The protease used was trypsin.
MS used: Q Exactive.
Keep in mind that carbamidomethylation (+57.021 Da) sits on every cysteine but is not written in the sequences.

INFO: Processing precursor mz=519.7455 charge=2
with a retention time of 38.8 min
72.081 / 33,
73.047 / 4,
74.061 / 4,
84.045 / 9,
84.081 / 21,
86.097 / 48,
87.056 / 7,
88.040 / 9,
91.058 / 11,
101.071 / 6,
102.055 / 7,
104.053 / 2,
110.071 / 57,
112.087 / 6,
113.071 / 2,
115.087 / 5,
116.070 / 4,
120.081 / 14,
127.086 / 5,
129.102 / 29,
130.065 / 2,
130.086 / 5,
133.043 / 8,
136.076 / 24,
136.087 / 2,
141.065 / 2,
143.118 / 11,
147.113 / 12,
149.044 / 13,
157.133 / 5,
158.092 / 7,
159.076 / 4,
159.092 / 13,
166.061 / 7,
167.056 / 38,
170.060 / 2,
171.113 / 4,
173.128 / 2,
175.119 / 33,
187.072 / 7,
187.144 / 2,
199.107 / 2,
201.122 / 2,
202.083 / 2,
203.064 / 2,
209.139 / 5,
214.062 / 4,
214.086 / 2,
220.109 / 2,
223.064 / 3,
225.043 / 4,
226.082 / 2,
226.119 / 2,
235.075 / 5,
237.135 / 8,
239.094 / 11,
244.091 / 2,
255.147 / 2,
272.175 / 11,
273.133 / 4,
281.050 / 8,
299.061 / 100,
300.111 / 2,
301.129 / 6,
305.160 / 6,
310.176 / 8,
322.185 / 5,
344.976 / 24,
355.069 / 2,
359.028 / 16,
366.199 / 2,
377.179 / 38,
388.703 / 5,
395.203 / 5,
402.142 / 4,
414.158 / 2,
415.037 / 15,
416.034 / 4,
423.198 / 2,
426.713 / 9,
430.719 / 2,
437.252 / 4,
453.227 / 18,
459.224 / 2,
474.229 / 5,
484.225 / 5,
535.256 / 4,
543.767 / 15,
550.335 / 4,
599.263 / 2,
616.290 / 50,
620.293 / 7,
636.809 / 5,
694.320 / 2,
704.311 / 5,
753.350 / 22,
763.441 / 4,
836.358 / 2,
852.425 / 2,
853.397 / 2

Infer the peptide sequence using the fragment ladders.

Since the precursor at m/z 519.7455 has charge 2+, its neutral mass is 1037.476 Da.

y fragments, read from the C-terminus, starting with one water and one proton (19.018):
y1 175.119: +156.101 = R
y2 322.185: +147.066 = F
y3 453.227: +131.042 = M
y4 616.290: +163.063 = Y
y5 753.350: +137.060 = H
y6 852.425: +99.075 = V
Subtracting the last y ion from MH+: 186.06 = a gap that fits A + D, or E + G (order open)

b ladder as read from the N-terminus, with a proton (1.007) as the base:
b(n) 187.072: +186.065 = a gap that fits W, or A + D, or E + G (order open)
b(n) 423.198: +236.126 = a gap that fits H + V (order open)

Partial sequence: [gap 186.065]VHYMFR.

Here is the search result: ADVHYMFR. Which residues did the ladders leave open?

The gap of 186.065 is AD, calculated 186.064.
Total: 1037.475 Da calculated, 1037.476 Da from the precursor.

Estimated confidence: very strong
Annotated peaks:
m/z 175.119: y1 +R
m/z 322.185: y2 +F
m/z 453.227: y3 +M
m/z 616.290: y4 +Y
m/z 753.350: y5 +H
m/z 377.179: y5^2
m/z 852.425: y6 +V
m/z 426.713: y6^2
m/z 484.225: y7^2 +D
m/z 187.072: b2 +AD
m/z 423.198: b4 +VH
m/z 158.092: y1-NH3
m/z 305.160: y2-NH3
m/z 599.263: y4-NH3
m/z 159.076: a2
m/z 395.203: a4
m/z 72.081: imm(V)
m/z 88.040: imm(D)
m/z 104.053: imm(M)
m/z 110.071: imm(H)
m/z 112.087: imm(R-NH3)
m/z 120.081: imm(F)
m/z 136.076: imm(Y)